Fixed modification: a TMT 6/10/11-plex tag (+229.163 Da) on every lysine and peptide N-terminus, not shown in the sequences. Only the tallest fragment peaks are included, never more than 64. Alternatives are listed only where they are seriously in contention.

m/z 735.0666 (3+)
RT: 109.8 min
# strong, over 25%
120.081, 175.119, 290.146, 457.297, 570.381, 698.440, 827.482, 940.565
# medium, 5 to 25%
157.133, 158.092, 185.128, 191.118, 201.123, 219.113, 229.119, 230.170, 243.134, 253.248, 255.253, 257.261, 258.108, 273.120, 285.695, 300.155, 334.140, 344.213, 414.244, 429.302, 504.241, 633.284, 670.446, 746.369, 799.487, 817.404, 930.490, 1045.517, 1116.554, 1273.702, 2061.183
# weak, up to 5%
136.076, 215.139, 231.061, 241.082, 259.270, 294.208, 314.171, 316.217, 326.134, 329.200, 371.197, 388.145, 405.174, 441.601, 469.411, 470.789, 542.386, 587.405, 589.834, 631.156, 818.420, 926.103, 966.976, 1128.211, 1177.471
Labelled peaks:
* 175.119 = y1
* 290.146 = y2
* 405.174 = y3
* 504.241 = y4
* 633.284 = y5
* 746.369 = y6
* 817.404 = y7
* 930.490 = y8
* 1045.517 = y9
* 1116.554 = y10
* 344.213 = b1
* 457.297 = b2
* 570.381 = b3
* 698.440 = b4
* 827.482 = b5
* 940.565 = b6
* 1273.702 = b9
* 158.092 = y1-17
* 273.120 = y2-17
* 388.145 = y3-17
* 316.217 = a1
* 429.302 = a2
* 542.386 = a3
* 670.446 = a4
* 799.487 = a5
* 157.133 = internal IA-28
* 185.128 = internal IA
* 191.118 = internal FA-28
* 201.123 = internal DI-28
* 215.139 = internal EL-28
* 219.113 = internal FA
* 229.119 = internal DI
* 231.061 = internal DD
* 243.134 = internal EL
* 258.108 = internal QE
* 300.155 = internal ADI
* 314.171 = internal ALE
* 334.140 = internal FAD
* 120.081 = imm(F)
* 230.170 = tag ion
Leading candidate: NLLQELFADIALEVDDR
ID confidence: 0.99
Alternative assignments: n/a
Modifications: only the fixed ones | Chemical formula: C95[13C]4H160N23[15N]O32 | Theoretical neutral mass: 2202.1735 Da | Precursor mass error: +2.0 ppm | Matched intensity: 86% | Protein: Uncharacterized protein (KIW84_075956, A0A9D4VXT3) | Order taken from the database: none

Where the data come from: In terms of species, the sample is from Lathyrus oleraceus subsp. oleraceus. Sample details: material: seed protein isolate. Digestion was done with trypsin. Acquired on Q Exactive.